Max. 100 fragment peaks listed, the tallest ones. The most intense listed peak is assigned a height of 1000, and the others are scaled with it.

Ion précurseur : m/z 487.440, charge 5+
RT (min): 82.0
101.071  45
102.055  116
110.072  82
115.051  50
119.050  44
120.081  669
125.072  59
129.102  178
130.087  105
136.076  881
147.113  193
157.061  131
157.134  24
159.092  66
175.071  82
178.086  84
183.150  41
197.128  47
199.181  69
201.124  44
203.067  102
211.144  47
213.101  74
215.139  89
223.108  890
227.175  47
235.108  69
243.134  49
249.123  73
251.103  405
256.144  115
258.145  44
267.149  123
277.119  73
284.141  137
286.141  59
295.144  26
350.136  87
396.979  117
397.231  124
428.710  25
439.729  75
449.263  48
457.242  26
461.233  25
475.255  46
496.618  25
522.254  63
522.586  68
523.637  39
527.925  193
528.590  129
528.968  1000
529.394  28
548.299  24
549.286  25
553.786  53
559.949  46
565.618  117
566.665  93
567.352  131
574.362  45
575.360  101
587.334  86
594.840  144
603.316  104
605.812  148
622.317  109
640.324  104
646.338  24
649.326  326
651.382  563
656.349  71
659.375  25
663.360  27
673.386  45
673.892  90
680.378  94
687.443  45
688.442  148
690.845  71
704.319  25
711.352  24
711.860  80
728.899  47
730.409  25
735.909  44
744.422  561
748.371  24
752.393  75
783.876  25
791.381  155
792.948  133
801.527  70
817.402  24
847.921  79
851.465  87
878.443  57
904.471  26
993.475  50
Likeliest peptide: SDFFELLSNHHLDSQSRWSK
P(correct): 99%
PTMs: none
Molecular formula: C108H157N31O34
Calculated monoisotopic mass: 2432.1509 Da
Explained intensity: 24%
From protein: Transcription elongation regulator 1 (Tcerg1, Q8CGF7)
Taxon: Mus musculus
Precursor neutral mass: 2432.164 Da
Fragment assignments: 101.07 [imm(Q)], 102.06 [imm(E)], 110.07 [imm(H)], 120.08 [imm(F)], 129.10 [y1-H2O+], 130.09 [y1-NH3+], 147.11 [y1+], 159.09 [imm(W)], 175.07 [a2+], 203.07 [b2+], 350.14 [b3+], 439.73 [y7++], 527.93 [y13+++], 553.79 [y9++], 565.62 [y14+++], 603.32 [y15+++], 622.32 [y10++], 663.36 [y5+], 690.85 [y11++], 791.38 [y13++], 847.92 [y14++], 878.44 [y7+], 904.47 [y15++], 993.48 [y8+]

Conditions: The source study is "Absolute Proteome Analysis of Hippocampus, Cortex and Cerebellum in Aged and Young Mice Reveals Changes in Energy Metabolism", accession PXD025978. The sample was prepared from Mus musculus. Experimental condition: strain: C57BL/10J; extract: SDS lysate, MED FASP LysC and trypsin digest. Enzyme used for proteolysis: trypsin. Instrument used: Q Exactive HF. Fragmentation used: HCD.